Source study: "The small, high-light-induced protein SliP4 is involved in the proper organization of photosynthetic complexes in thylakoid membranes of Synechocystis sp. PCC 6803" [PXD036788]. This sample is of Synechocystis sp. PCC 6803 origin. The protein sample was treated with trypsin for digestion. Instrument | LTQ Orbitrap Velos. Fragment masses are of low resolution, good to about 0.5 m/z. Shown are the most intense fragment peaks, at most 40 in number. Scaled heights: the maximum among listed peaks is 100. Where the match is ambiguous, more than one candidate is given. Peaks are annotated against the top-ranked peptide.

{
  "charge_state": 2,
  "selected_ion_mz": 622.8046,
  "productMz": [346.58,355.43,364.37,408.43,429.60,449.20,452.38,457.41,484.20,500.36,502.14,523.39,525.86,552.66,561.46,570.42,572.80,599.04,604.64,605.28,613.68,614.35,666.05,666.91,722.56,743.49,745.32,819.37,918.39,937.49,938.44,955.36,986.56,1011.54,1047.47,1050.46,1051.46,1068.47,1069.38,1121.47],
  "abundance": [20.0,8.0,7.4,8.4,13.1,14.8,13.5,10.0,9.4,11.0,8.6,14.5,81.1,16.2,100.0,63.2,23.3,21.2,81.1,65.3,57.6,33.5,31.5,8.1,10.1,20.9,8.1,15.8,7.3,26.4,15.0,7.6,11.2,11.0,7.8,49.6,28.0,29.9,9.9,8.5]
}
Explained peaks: 500.36 y(5)+ | 743.49 y(7)+ +DK | 986.56 y(9)+ +NE | 502.14 b(4)+ | 745.32 b(6)+ +DK | 955.36 b(8)+ +PL | 1068.47 b(9)+ +L | 570.42 b(10)++ +A | 484.20 b(4)-H2O+ | 937.49 b(8)-H2O+ | 1050.46 b(9)-H2O+ | 1121.47 b(10)-H2O+ | 613.68 precursor-H2O++ | 1051.46 b(9)-H2O+ M+1 | 1069.38 b(9)+ M+1
Call: EENEDKPLLAS - secure, 99%
Elemental formula: C52H85N13O22; Precursor mass error: +1.2 ppm; Explained intensity: 35%; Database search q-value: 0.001; From protein: Slr1515 protein (slr1515, P73958); Position in protein: 464-474; Neutral mass: 1243.595 Da; Stretches of unproven order: N3-E4, D5-K6, P7-L8